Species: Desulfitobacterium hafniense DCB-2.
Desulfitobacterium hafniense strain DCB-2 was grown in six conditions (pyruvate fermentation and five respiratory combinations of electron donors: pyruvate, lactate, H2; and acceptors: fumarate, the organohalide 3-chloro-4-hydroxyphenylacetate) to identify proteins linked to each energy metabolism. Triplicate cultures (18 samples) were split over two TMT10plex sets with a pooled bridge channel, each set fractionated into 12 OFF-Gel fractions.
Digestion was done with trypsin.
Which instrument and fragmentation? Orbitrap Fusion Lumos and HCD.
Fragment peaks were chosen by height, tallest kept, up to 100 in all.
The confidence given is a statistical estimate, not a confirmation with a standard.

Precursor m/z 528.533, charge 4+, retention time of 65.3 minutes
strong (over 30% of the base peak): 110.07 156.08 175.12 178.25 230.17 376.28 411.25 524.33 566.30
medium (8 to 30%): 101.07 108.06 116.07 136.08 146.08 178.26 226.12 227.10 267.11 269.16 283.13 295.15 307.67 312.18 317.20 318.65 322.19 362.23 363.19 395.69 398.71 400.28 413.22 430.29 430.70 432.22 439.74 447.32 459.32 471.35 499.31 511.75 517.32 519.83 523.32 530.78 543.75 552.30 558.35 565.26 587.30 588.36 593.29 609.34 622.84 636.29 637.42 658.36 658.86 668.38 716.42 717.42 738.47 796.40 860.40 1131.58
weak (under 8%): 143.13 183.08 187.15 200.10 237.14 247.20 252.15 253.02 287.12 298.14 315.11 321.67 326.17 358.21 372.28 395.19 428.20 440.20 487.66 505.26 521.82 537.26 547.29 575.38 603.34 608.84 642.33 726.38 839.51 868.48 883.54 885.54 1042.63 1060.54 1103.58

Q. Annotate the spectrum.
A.
y1 175.12
y2 312.18
y3 411.25
y4 524.33
y5 637.42
y6 738.47
y7 839.51
b2 505.26
b3 642.33
b3^2 321.67
b4^2 395.19
b5 860.40
b5^2 430.70
b7^2 543.75
b8^2 593.29
y2-NH3 295.15
b5-CH4SO 796.40
APE internal 298.14
PEV internal 326.17
imm Q 101.07
imm H 110.07
whole tag 230.17

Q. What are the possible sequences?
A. (+229.16)-M(+15.99)QHM(+15.99)APEVSTTLIVHR - 99%

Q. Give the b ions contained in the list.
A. b2, b3, b4, b5, b7 and b8.

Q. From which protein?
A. Chromosome segregation ATPase-like protein (Dhaf_0670, B8FVU9), residues 1068 to 1083.

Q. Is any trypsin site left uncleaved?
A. No missed cleavages.